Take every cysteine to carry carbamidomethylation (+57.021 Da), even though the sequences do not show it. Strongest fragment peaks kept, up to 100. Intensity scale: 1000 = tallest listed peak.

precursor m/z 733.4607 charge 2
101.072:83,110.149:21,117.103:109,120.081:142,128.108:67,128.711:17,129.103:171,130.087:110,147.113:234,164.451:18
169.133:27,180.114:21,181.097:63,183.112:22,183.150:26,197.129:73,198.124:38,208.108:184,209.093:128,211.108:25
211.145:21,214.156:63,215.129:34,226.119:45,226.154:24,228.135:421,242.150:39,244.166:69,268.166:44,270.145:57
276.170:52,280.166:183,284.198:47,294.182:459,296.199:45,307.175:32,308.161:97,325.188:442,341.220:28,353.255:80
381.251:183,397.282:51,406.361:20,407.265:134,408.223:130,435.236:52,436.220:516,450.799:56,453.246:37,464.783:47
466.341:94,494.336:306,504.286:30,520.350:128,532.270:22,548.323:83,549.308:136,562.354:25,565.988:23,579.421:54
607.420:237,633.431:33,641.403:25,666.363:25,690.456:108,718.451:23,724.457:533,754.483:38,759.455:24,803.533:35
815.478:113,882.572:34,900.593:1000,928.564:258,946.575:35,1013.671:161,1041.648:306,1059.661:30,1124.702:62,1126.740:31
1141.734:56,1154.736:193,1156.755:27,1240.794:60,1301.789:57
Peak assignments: a1 101.072; Imm-F 120.081; y1-H2O 129.103; y1-NH3 130.087; y1 147.113; internal PV-CO 169.133; internal LP-CO 183.150; internal PV 197.129; a2 198.124; b2-H2O 208.108; b2-NH3 209.093; internal LP 211.145; internal QL-CO 214.156; b2 226.119; internal VQ 228.135; internal QL 242.150; internal PLG 268.166; y2-H2O 276.170; internal LGL 284.198; y2 294.182; b3-H2O 307.175; b3-NH3 308.161; b3 325.188; internal VQL 341.220; internal LPLG 381.251; internal LGLL 397.282; y3 407.265; b4-H2O 435.236; b4-NH3 436.220; y8^2 450.799; b4 453.246; internal PLGLL 494.336; y4 520.350; b5-H2O 548.323; b5-NH3 549.308; internal PLGLLI 607.420; y5 633.431; y6 690.456; precursor-H2O^2 724.457; y7 803.533; b8-H2O 815.478; y8 900.593; b9-H2O 928.564; b9 946.575; y9 1013.671; b10-H2O 1041.648; b10 1059.661; y10-NH3 1124.702; y10 1141.734; b11-H2O 1154.736; y11 1240.794; b12-H2O 1301.789
Leading candidate: QPVQLPLGLLIFK
How sure: 0.99
Also possible: none
Mods: none | Elemental formula: C72H120N16O16 | Theoretical neutral mass: 1464.9068 Da | Precursor mass error: +0.0 ppm | Matched intensity: 84% | Bonds covered: 11 of 12 | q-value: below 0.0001 | Protein match: enoyl-[acyl-carrier-protein] reductase (FUG_LOCUS613, A0A2H3G8Q0) | Neutral mass: 1464.907 Da

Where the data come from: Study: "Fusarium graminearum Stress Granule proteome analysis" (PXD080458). The biological source of the sample is Fusarium graminearum. Conditions of this sample: extract: stress granule-enriched fraction. Digestion was done with trypsin. These spectra were measured on Q Exactive.